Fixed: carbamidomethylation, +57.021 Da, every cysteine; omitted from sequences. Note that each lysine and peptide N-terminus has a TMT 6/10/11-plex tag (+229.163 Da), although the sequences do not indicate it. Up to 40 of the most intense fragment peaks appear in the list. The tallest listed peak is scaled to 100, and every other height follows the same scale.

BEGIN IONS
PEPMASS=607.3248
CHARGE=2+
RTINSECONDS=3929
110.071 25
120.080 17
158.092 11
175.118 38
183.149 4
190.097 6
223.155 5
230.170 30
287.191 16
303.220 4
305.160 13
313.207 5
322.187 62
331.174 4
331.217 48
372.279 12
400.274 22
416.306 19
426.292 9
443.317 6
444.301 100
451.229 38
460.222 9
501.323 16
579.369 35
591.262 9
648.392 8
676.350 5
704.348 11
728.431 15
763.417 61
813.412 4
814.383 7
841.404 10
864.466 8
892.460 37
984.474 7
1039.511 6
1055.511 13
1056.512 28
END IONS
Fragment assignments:
mz,ion
120.08,immonium F
158.09,y1-NH3
175.12,y1
230.17,intact tag
287.19,b1
305.16,y2-NH3
322.19,y2
372.28,a2
400.27,b2
451.23,y3
501.32,b3
648.39,b4
763.42,b5
864.47,a6
892.46,b6
Sequence: GITFDEFR [0.99]
Formula: C53[13C]4H85N12[15N]O16
Theoretical neutral mass: 1212.6342 Da
Precursor error: +0.7 ppm
Explained intensity: 50%
Cleavages seen: 7 of 7
Observed mass: 1212.635 Da

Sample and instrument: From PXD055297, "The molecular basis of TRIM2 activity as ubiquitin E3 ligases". Species listed for the study: Homo sapiens and Mus musculus. Sample conditions: method: TMT isobaric labelling, high pH reversed-phase fractionation, nanoLC-MS/MS DDA; fraction: fraction 11. Proteolytic enzyme: trypsin. How were the ions fragmented? By HCD.